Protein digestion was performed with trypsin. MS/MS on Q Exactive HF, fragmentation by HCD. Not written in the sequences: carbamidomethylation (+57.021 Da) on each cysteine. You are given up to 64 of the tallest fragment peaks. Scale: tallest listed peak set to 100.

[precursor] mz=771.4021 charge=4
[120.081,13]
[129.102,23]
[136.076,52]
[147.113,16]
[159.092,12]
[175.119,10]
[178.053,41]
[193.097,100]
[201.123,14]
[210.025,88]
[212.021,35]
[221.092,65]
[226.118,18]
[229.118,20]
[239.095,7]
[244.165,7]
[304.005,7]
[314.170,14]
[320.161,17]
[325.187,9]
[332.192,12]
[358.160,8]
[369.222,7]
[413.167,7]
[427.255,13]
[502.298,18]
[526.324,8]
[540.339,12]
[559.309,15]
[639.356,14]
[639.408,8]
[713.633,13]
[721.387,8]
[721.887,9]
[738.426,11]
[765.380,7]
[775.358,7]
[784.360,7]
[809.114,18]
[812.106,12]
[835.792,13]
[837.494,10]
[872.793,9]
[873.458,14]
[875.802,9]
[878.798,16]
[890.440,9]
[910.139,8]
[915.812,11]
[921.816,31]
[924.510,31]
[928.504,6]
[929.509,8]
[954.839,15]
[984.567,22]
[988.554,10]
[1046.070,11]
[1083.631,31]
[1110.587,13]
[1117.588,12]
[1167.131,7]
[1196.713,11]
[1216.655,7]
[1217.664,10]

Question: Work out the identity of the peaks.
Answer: 147.11 y1, 332.19 y3, 502.30 y5, 639.36 y6, 738.43 y7, 837.49 y8, 984.57 y9, 1083.63 y10, 1196.71 y11, 924.51 y17 2+, 988.55 y18 2+, 1046.07 y19 2+, 1110.59 y20 2+, 1167.13 y21 2+, 1217.66 y22 2+, 812.11 y22 3+, 835.79 y23 3+, 878.80 y24 3+, 921.82 y25 3+, 954.84 y26 3+, 221.09 b2, 320.16 b3, 129.10 y1-H2O, 193.10 a2, 201.12 int. VE-CO, 229.12 int. VE, 358.16 int. VEE, 120.08 immonium F, 136.08 immonium Y

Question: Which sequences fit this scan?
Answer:
1. GYVEEATLEDKPSQTTHIVFVVHGIGQK (near certain)

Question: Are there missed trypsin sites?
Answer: None were missed.